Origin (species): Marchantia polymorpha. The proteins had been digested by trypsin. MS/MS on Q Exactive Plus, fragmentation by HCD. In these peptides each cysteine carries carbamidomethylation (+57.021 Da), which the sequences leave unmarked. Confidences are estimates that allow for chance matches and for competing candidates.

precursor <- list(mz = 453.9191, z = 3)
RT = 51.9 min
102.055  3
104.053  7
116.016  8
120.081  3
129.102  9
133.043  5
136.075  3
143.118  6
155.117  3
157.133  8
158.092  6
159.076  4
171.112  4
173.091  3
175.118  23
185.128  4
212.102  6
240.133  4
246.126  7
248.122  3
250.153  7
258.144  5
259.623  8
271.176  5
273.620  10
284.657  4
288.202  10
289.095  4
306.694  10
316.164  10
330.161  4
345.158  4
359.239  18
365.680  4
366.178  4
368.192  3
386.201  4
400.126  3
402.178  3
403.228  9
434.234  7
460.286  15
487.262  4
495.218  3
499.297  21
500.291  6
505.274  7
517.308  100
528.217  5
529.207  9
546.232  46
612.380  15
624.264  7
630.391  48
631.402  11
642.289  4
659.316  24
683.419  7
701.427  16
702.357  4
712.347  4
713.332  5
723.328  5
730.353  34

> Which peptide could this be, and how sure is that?
KEQCLALGTALR 99%

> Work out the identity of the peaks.
175.118 y1, 288.202 y2, 359.239 y3, 460.286 y4, 517.308 y5, 630.391 y6, 701.427 y7, 258.144 b2, 386.201 b3, 546.232 b4, 273.620 b4^2, 659.316 b5, 330.161 b5^2, 730.353 b6, 365.680 b6^2, 158.092 y1-NH3, 271.176 y2-NH3, 499.297 y5-H2O, 250.153 y5-H2O^2, 612.380 y6-H2O, 306.694 y6-H2O^2, 683.419 y7-H2O, 240.133 b2-H2O, 368.192 b3-H2O, 528.217 b4-H2O, 529.207 b4-NH3, 642.289 b5-NH3, 712.347 b6-H2O, 713.332 b6-NH3, 702.357 a6, 143.118 internal-LG-CO, 157.133 internal-LA-CO, 159.076 internal-GT, 171.112 internal-LG, 173.091 internal-TA, 185.128 internal-LA, 289.095 internal-QC, 345.158 internal-CLA, 402.178 internal-QCL, 102.055 imm. E, 133.043 imm. C(cam)